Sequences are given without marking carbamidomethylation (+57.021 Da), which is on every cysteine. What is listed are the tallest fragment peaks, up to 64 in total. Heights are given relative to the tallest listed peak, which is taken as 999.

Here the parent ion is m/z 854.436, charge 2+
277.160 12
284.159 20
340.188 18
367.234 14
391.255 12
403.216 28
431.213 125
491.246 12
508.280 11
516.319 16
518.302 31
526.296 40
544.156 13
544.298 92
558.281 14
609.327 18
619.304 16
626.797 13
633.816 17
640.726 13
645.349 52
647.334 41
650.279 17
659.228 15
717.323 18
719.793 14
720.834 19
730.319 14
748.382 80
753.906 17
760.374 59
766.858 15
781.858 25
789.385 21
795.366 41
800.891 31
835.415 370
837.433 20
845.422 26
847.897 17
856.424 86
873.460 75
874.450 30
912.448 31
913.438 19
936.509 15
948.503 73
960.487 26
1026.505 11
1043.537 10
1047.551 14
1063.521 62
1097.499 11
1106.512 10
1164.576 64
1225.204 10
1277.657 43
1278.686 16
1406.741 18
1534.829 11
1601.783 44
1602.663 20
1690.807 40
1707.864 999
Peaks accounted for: b3-H2O 284.16, a4 403.22, b4 431.21, b5 544.30, b6 645.35, y4 647.33, y5 748.38, b7 760.37, y6 835.42, p-H2O++ 845.42, b8 873.46, y7 948.50, b9 960.49, b10-H2O 1043.54, y8 1063.52, y9 1164.58, y10 1277.66, p 1707.86
Sequences that fit:
1. TTVEITDISTEEK(+86.04)R (90%)
Cleavages seen: 7 of 13 | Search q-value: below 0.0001 | Protein: Interferon-induced very large GTPase 1 (Gvin1, Q80SU7) | Residues: 761-774 | Taxon: Mus musculus

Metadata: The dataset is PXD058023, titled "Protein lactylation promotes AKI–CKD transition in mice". The specimen is from Mus musculus. The sample: material: kidney. Protein digestion was performed with trypsin. Acquired on timsTOF Pro. Fragment peaks have been charge-reduced to 1+ wherever their charge could be determined.